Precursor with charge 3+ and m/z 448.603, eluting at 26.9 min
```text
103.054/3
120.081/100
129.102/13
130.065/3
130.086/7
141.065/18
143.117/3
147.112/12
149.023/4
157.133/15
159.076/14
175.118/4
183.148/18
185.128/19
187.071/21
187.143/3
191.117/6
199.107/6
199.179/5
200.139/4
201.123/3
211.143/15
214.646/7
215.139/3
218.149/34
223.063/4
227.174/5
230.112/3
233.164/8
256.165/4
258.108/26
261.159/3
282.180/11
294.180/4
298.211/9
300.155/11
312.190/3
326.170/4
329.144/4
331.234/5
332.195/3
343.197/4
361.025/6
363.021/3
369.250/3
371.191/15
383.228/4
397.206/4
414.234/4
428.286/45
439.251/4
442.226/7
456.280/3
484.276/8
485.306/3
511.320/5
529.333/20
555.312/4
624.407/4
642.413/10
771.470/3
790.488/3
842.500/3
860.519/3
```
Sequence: ADALLAFLTPIAK
Assignment confidence: high, 99%
Molecular formula: C64H106N14O17
Bond coverage: 11 of 12
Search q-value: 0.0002
Neutral mass: 1342.787 Da
Interpreted peaks:
120.08	imm. F
428.29	y4
218.15	y2
258.11	b3
187.07	b2
529.33	y5
185.13	AL internal
183.15	PI-CO internal
157.13	AL-CO internal
371.19	b4
211.14	PI internal
159.08	a2
129.10	y1-H2O
147.11	y1
282.18	PIA internal
300.16	DAL internal
642.41	y6
298.21	ALL internal
233.16	FL-CO internal
484.28	b5
130.09	y1-NH3
214.65	y4++
199.11	TP internal
331.23	y3
199.18	LL-CO internal
227.17	LL internal
511.32	y5-H2O
200.14	y2-H2O
294.18	LTP-H2O internal
383.23	TPIA internal
343.20	a4
624.41	y6-H2O
555.31	b6
256.17	y5-H2O++
369.25	ALLA internal
456.28	a5
187.14	LT-CO internal
771.47	y7-H2O
215.14	LT internal
261.16	FL internal
312.19	LTP internal
860.52	y8
230.11	a3
332.20	LAF internal
201.12	y2-NH3

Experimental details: Peptides were produced with trypsin as the protease. Setup: Q Exactive HF, HCD.